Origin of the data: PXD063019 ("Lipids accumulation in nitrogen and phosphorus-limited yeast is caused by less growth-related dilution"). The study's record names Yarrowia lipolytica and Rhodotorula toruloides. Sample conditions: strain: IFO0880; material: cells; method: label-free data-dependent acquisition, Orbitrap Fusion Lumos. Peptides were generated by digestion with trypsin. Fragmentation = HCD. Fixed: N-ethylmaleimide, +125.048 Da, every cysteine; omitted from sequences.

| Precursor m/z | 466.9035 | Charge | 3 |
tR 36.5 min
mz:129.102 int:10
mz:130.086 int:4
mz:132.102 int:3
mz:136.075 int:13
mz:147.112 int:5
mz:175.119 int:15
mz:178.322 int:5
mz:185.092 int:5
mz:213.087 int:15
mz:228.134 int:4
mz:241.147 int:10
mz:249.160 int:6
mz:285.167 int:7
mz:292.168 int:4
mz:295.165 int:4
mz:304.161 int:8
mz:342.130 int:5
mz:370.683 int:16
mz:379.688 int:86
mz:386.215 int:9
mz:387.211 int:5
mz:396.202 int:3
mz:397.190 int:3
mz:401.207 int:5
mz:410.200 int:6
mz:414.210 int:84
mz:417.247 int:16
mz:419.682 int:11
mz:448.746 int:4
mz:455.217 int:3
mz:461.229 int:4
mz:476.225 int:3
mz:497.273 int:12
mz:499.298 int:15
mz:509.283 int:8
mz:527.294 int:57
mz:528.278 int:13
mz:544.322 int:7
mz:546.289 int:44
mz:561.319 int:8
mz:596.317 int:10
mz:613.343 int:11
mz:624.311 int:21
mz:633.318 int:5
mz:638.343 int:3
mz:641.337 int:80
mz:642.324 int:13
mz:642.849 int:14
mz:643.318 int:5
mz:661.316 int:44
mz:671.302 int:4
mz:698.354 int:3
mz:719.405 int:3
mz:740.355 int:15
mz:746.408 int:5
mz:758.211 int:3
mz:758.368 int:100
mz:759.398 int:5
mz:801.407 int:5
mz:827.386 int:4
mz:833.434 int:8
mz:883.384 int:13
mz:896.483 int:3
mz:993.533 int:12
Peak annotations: 175.119 [y1]; 185.092 [int. PD-CO]; 213.087 [int. PD]; 228.134 [int. LN]; 285.167 [b3]; 304.161 [y2]; 342.130 [int. PDE]; 370.683 [y6-H2O++]; 379.688 [y6++]; 386.215 [a4]; 396.202 [b4-H2O]; 414.210 [b4]; 417.247 [y3]; 455.217 [int. PDEL]; 461.229 [p-NH3+++]; 499.298 [a5]; 509.283 [b5-H2O]; 527.294 [b5]; 528.278 [y4-H2O]; 546.289 [y4]; 613.343 [a6]; 624.311 [b6-NH3]; 641.337 [b6]; 661.316 [y5]; 740.355 [y6-H2O]; 758.368 [y6]
Sequence: RAGELNPDELER
Confidence: 99%
Runners-up: -
Formula: C57H95N19O22 | Explained intensity: 74% | Bonds covered: 9 of 11 | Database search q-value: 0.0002 | From protein: 40S ribosomal protein s18 (FGENESH: predicted gene_2.380, A0A061AEQ7) | Precursor neutral mass: 1397.689 Da | Order not shown by the fragments: R1-G3